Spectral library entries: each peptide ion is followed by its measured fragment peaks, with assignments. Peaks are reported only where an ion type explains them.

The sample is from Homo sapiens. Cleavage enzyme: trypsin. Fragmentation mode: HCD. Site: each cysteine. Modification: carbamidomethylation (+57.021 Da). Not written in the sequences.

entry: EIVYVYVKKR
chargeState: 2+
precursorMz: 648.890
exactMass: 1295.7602
peaks:
  136.076: 51  # imm(Y)
  175.119: 42  # y1
  215.139: 89  # a2
  225.123: 16  # b2-H2O
  235.144: 28  # int. VY-CO
  243.134: 54  # b2
  263.139: 32  # int. VY
  303.212: 7  # y2
  324.191: 26  # b3-H2O
  342.201: 18  # b3
  347.222: 14  # y5^2
  362.207: 5  # int. VYV
  396.758: 15  # y6^2
  431.309: 16  # y3
  478.289: 17  # y7^2
  505.266: 5  # b4
  527.824: 22  # y8^2
  530.376: 28  # y4
  639.879: 12  # precursor-H2O^2
  676.413: 6  # y5-NH3
  693.440: 100  # y5
  792.509: 66  # y6
  955.571: 96  # y7
  1054.638: 42  # y8
Reliability: 99%